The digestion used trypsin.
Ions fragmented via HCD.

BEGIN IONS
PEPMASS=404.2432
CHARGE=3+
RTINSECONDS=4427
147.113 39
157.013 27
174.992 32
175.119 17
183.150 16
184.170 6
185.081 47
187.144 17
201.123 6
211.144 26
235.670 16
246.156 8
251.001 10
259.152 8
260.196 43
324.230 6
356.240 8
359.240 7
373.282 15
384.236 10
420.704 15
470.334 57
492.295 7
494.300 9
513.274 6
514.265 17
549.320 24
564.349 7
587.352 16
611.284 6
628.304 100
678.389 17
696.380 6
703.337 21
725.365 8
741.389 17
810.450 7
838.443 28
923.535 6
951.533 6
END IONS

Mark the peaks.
{"147.11": "y_1 +K", "260.20": "y_2 +L", "373.28": "y_3 +L", "187.14": "y_3^2+", "470.33": "y_4 +P", "235.67": "y_4^2+", "492.30": "y_8^2+", "549.32": "y_9^2+ +N", "384.24": "b_3 +LNR", "741.39": "b_6 +IED", "838.44": "b_7 +P", "951.53": "b_8 +L", "356.24": "a_3", "810.45": "a_7", "923.54": "a_8", "183.15": "internal-PL-28", "211.14": "internal-PL", "324.23": "internal-PLL", "514.27": "internal-RIED"}

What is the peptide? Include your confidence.
LNRIEDPLLK
Est. probability: 0.99
Alternative assignments: n/a

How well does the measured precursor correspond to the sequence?
With a calculated m/z of 404.2433, the error comes to -0.3 ppm.

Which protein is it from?
Motility protein A (B9G79_17570, A0A1Z3NCR0, Bdellovibrio bacteriovorus), residues 112 to 121 (not unique: other genes encoding it, 1).

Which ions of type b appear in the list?
b3, b6, b7 and b8.